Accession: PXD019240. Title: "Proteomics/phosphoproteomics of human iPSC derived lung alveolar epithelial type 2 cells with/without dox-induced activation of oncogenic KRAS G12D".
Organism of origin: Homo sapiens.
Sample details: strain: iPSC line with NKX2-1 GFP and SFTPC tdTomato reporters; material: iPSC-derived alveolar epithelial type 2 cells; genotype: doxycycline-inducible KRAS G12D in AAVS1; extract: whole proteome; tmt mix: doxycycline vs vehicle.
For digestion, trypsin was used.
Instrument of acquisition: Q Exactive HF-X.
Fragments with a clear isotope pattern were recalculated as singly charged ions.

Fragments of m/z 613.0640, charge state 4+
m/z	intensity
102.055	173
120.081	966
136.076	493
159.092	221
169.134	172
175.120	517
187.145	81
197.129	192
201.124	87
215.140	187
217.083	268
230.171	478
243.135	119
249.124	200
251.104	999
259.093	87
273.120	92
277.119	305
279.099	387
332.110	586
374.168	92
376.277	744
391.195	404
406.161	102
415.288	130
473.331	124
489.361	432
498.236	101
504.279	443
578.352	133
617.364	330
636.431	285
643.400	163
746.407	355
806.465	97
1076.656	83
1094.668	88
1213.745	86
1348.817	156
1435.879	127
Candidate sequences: {"DYFEEYGK[TMT6plex]IDTIEIITDR": "90%"}
Modified residues: a TMT 6/10/11-plex tag on K8; Monoisotopic mass: 2448.2263 Da; Precursor mass error: +0.2 ppm; Intensity explained: 69%; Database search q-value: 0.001; Protein's organism: Homo sapiens; Observed mass: 2448.227 Da; Order taken from the database: D1-Y2, F3-I12, T16-D17
Fragment annotation:
102.055 Imm-E
120.081 Imm-F
136.076 Imm-Y
175.120 y1
187.145 int TI-CO
197.129 int TI-H2O
215.140 int TI
217.083 int DT
230.171 whole tag
243.135 int IE
249.124 int FE-CO
251.104 a2
259.093 int EE
273.120 y2-NH3
277.119 int FE
279.099 b2
374.168 y3-NH3
391.195 y3
406.161 int FEE
415.288 int GK[TMT6plex]
504.279 y4
578.352 int YGK[TMT6plex]
617.364 y5
643.400 int GK[TMT6plex]ID
746.407 y6